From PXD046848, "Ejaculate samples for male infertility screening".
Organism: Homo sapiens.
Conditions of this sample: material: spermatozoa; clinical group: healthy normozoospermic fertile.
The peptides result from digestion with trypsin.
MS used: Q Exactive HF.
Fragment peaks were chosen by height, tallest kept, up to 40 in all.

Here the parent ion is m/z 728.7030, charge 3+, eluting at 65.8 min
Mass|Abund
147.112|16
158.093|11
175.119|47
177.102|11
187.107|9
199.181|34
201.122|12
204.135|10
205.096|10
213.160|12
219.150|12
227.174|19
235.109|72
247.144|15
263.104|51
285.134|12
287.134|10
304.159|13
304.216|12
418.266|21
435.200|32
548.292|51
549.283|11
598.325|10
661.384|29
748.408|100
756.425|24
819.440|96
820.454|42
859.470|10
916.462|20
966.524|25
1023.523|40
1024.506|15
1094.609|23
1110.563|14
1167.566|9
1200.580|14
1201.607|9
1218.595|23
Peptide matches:
#1 LIFHSFGGGTGSGFASLLMER - 99%
Modifications: none
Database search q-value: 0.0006
Matched peaks: y6 (748.41), y7 (819.44), int. SF (235.11), y4 (548.29), y1 (175.12), y9 (1023.52), a2 (199.18), y3 (435.20), y8 (966.52), b13 (1218.60), b9 (916.46), b2 (227.17), y10 (1110.56), b13-H2O (1200.58), y2 (304.16), int. SL (201.12), int. FH (285.13), y1-NH3 (158.09), int. FG-CO (177.10), y2-NH3 (287.13), int. FG (205.10), b5 (598.33), y11 (1167.57)